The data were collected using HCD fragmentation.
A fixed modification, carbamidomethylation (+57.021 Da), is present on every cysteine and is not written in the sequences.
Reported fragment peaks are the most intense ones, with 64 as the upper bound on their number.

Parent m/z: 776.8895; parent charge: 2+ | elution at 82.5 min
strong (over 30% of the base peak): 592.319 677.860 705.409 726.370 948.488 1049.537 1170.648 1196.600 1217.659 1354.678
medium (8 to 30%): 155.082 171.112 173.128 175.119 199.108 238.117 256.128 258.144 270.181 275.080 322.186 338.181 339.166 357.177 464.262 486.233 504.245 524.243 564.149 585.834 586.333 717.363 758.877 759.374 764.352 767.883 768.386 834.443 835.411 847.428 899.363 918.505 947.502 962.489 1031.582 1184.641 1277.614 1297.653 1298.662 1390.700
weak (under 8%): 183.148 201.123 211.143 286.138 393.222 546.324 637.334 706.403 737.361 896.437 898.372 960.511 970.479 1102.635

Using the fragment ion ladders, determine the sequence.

A neutral mass of 1551.764 Da follows from the precursor at m/z 776.8895 with charge 2+.

The y series is read from the C-terminus and starts from water plus a proton (19.018):
y1 175.119: +156.101 = R
y2 322.186: +147.067 = F
y3 393.222: +71.036 = A
y4 464.262: +71.040 = A
y5 592.319: +128.057 = Q
y6 705.409: +113.090 = L/I
y7 834.443: +129.034 = maybe E
y8 948.488: +114.045 = N
y9 1049.537: +101.049 = T
y10 1196.600: +147.063 = F
y11 1297.653: +101.053 = T
y12 1354.678: +57.025 = G
Going from the last y ion to the whole peptide (MH+): 198.09 = a gap that may be P + T (this step gives no order)

The b-ion series, read from the N-terminus, with a start of 1.007 (one proton):
b2 199.108: +198.101 = a gap that may be P + T (this step gives no order)
b3 256.128: +57.020 = G
b4 357.177: +101.049 = T
b5 504.245: +147.068 = F

Combined: [198.101]GTFTN[129.034]LQAAFR. These steps give only the mass of each gap. Any L could be I.

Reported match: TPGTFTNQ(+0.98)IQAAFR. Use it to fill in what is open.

The gap of 198.101 is TP, calculated 198.100.
The gap of 129.034 is Q(+0.98), calculated 129.043.
Total: 1551.768 Da calculated, 1551.764 Da from the precursor.

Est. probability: 0.95
Interpreted peaks:
155.082: internal PG
171.112: a2
175.119: y1
199.108: b2
238.117: b3-H2O
256.128: b3
322.186: y2
339.166: b4-H2O
357.177: b4
393.222: y3
464.262: y4
486.233: b5-H2O
504.245: b5
592.319: y5
705.409: y6
717.363: y13-H2O++
726.370: y13++
767.883: prec-H2O++
768.386: prec-NH3++
834.443: y7
948.488: y8
1049.537: y9
1196.600: y10
1297.653: y11
1298.662: y11 isotope
1354.678: y12